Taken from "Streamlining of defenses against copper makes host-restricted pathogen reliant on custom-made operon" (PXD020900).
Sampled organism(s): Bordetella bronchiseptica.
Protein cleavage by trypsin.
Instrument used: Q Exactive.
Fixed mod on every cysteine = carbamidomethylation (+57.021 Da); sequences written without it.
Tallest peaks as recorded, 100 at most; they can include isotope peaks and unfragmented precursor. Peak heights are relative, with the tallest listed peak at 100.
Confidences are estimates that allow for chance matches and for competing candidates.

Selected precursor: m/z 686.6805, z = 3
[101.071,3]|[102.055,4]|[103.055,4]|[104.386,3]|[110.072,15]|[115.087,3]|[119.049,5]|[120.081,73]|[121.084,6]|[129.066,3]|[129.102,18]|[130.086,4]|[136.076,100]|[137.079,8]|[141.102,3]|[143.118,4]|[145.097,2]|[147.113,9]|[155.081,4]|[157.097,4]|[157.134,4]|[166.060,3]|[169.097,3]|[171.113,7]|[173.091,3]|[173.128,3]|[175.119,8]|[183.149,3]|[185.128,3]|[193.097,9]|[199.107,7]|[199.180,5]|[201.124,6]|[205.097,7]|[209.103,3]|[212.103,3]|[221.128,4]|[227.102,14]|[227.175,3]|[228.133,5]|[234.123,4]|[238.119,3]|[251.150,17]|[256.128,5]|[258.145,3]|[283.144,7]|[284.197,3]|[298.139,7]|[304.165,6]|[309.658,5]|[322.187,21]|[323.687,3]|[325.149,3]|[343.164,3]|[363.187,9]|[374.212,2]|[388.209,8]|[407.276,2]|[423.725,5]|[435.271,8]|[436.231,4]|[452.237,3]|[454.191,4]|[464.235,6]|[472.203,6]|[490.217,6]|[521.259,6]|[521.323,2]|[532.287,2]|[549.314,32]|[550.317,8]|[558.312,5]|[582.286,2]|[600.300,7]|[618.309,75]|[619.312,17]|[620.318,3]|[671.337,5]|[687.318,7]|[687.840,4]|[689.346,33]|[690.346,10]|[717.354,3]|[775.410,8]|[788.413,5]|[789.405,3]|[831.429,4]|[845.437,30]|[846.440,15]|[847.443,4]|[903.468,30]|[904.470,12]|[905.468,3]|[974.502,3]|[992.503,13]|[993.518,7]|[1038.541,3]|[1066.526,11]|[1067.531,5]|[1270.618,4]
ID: LHAINPEAGYFGVAPGTSEK (prob. 0.99)
Intensity explained: 86%
Bonds covered: 17 of 19
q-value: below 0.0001
Source protein: Phosphoenolpyruvate carboxykinase [GTP] (pckG, Q7WJQ9)
Location: 314-333
Protein's organism: Bordetella bronchiseptica
Precursor neutral mass: 2057.020 Da
Residues whose order the peaks leave open: L1-H2, S18-E19
Interpreted peaks: 101.071 is int. AG-CO | 102.055 is immonium E | 110.072 is immonium H | 120.081 is immonium F | 121.084 is immonium F isotope | 129.066 is int. AG | 129.102 is y1-H2O | 130.086 is y1-NH3 | 136.076 is immonium Y | 137.079 is immonium Y isotope | 141.102 is int. AP-CO | 143.118 is int. VA-CO | 147.113 is y1 | 155.081 is int. PG | 157.097 is int. GV | 157.134 is int. AI-CO | 169.097 is int. AP | 171.113 is int. VA | 173.091 is y3-H2O++ | 185.128 is int. AI | 199.107 is int. PE-CO | 205.097 is int. FG | 209.103 is int. HA | 212.103 is int. NP | 227.102 is int. PE | 228.133 is int. IN | 238.119 is int. PGT-H2O | 251.150 is b2 | 256.128 is int. PGT | 258.145 is y2-H2O | 298.139 is int. PEA | 304.165 is int. FGV | 309.658 is y6++ | 322.187 is b3 | 323.687 is b6++ | 343.164 is int. PGTS | 363.187 is y3 | 388.209 is b7++ | 407.276 is a4 | 423.725 is b8++ | 435.271 is b4 | 436.231 is int. HAIN | 452.237 is b9++ | 464.235 is y4 | 472.203 is int. PGTSE | 521.259 is y5 | 521.323 is a5 | 532.287 is b5-NH3 | 549.314 is b5 | 550.317 is b5 isotope | 600.300 is y6-H2O | 618.309 is y6 | 619.312 is y6 isotope | 620.318 is y6 2nd isotope | 671.337 is y7-H2O | 689.346 is y7 | 690.346 is y7 isotope | 775.410 is b7 | 788.413 is y8 | 845.437 is y9 | 846.440 is y9 isotope | 847.443 is y9 2nd isotope | 903.468 is b9 | 904.470 is b9 isotope | 905.468 is b9 2nd isotope | 974.502 is y10-H2O | 992.503 is y10 | 1038.541 is a10 | 1066.526 is b10 | 1067.531 is b10 isotope | 1270.618 is b12